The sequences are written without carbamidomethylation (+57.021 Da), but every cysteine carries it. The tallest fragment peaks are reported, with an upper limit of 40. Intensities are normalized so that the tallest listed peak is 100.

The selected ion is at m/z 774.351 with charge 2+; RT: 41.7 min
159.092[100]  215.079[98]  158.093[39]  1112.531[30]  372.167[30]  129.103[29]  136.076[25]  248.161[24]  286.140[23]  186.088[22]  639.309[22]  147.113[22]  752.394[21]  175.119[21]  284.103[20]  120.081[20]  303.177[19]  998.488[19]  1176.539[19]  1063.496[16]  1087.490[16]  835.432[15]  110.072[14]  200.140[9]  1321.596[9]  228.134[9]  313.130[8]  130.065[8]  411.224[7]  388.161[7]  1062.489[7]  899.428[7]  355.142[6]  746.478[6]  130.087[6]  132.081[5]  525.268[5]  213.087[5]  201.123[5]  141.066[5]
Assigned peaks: y1-H2O at 129.103; y1-NH3 at 130.087; imm Y at 136.076; y1 at 147.113; a2 at 158.093; imm W at 159.092; b2 at 186.088; int(LN-CO) at 200.140; int(LN) at 228.134; y2 at 248.161; b3-NH3 at 355.142; b3 at 372.167; y3 at 411.224; y4 at 525.268; y5 at 639.309; y6 at 752.394; y7-CH4SO at 835.432; y7 at 899.428; y8-CH4SO at 998.488; y8 at 1062.489; y9-CH4SO at 1112.531; y9 at 1176.539
Possible peptides:
* NAWNYM[+15.9949]LNNYTK - very strong
Molecular formula: C69H98N18O21S
Calculated mass: 1546.6875 Da
Explained intensity: 61%
Neutral mass: 1546.687 Da

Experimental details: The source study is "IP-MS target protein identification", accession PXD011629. The peptides come from proteins digested with trypsin. Ions fragmented via HCD.